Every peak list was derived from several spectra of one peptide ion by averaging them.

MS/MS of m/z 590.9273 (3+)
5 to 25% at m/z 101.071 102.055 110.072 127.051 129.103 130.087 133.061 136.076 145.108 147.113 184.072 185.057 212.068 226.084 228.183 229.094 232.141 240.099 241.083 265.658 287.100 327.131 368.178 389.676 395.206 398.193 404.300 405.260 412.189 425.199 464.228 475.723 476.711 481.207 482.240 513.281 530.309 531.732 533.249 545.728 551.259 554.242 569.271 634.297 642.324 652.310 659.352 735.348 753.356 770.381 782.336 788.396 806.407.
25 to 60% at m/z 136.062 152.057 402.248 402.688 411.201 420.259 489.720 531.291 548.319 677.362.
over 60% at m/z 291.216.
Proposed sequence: (itraq4)-SYSST(ph)TNEEQEK(itraq4)
P(correct): 80%
Competing matches: (itraq4)-SYSS(ph)TTNEEQEK(itraq4) - 15%
The fragments leave the site open.
Annotation (best match):
mz,ion
101.071,Imm-Q
102.055,Imm-E
136.076,Imm-Y
145.108,intact tag
232.141,b1
265.658,y3-H2O²⁺
291.216,y1
395.206,b2
402.248,y2-H2O
420.259,y2
464.228,b3-H2O
482.240,b3
530.309,y3-H2O
531.291,y3-NH3
548.319,y3
551.259,b4-H2O
569.271,b4
652.310,b5-H3PO4
659.352,y4-H2O
677.362,y4
753.356,b6-H3PO4
788.396,y5-H2O
806.407,y5

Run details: Sample origin: Plasmodium falciparum. Fragmentation | HCD.